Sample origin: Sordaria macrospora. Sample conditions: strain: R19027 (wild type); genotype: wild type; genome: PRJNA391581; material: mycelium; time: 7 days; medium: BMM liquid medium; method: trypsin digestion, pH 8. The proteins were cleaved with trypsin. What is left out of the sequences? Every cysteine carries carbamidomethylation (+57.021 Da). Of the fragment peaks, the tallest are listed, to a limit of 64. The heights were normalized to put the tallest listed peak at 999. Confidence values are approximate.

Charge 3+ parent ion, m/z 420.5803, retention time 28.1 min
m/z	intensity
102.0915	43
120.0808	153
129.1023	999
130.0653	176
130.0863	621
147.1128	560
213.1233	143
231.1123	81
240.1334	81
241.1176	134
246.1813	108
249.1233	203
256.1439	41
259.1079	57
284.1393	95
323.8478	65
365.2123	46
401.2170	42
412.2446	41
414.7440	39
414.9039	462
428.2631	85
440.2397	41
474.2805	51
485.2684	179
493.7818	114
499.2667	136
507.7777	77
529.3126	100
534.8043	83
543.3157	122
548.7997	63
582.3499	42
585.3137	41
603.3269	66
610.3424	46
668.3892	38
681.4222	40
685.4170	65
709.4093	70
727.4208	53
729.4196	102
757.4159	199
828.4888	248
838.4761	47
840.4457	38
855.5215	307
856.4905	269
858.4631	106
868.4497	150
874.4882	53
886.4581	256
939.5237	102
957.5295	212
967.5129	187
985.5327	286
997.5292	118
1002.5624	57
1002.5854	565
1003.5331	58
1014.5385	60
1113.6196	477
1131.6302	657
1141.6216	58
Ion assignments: y1 +K (147.1128), y2 +V (246.1813), y4 +PW (529.3126), y5 +R (685.4170), y7 +GI (855.5215), y7^2 (428.2631), y8 +F (1002.5854), y9 +E (1131.6302), b7^2 (414.7440), b8 +W (1014.5385), b8^2 (507.7777), b9 +V (1113.6196), y1-H2O (129.1023), y1-NH3 (130.0863), y5-NH3 (668.3892), b2-H2O (240.1334), b2-NH3 (241.1176), b8-NH3 (997.5292), b8-NH3^2 (499.2667), b9-NH3^2 (548.7997), parent-NH3^3 (414.9039), int(PW-CO) (256.1439), int(PW) (284.1393), int(RPW) (440.2397), int(FGIR) (474.2805), F immonium (120.0808)
Match: KEFGIRPWVK (0.99)
Elemental formula: C61H94N16O13
Calculated monoisotopic mass: 1258.7186 Da
Mass error: +0.4 ppm
Share of listed intensity explained: 59%
Cleavages seen: 8 of 9
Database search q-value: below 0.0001
Precursor neutral mass: 1258.719 Da
Residues whose order the peaks leave open: G4-I5